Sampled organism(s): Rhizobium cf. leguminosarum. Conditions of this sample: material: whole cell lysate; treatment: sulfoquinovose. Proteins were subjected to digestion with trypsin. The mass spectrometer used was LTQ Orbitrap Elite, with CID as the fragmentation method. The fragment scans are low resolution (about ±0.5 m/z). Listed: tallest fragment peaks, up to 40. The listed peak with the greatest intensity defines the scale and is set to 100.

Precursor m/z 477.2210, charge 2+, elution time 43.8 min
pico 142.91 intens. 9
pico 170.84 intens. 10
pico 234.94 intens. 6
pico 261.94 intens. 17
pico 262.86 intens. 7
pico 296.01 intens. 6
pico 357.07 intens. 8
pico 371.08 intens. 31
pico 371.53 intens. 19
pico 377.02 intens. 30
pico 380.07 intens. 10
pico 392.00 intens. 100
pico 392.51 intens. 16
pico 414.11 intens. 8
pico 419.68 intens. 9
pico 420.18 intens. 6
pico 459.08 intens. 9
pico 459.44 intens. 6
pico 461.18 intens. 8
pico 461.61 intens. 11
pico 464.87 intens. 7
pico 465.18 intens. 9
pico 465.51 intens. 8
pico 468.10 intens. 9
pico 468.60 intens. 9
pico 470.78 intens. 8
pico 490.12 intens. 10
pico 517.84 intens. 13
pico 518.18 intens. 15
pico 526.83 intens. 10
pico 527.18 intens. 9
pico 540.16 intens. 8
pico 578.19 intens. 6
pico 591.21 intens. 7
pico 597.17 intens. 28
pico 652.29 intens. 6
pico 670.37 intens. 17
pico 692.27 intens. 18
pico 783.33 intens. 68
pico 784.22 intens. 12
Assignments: 142.91 [a2], 170.84 [b2], 261.94 [y2], 357.07 [b3], 377.02 [y3], 392.00 [y6^2], 414.11 [b4], 468.10 [p-H2O^2], 540.16 [y4], 597.17 [y5], 692.27 [b6], 783.33 [y6], 784.22 [y6+i]
Shortlist:
  GIWGYDDK | 0.99
Chemical formula: C44H60N10O14; Theoretical neutral mass: 952.4290 Da; Precursor error: -1.7 ppm; Share of listed intensity explained: 54%; Precursor neutral mass: 952.427 Da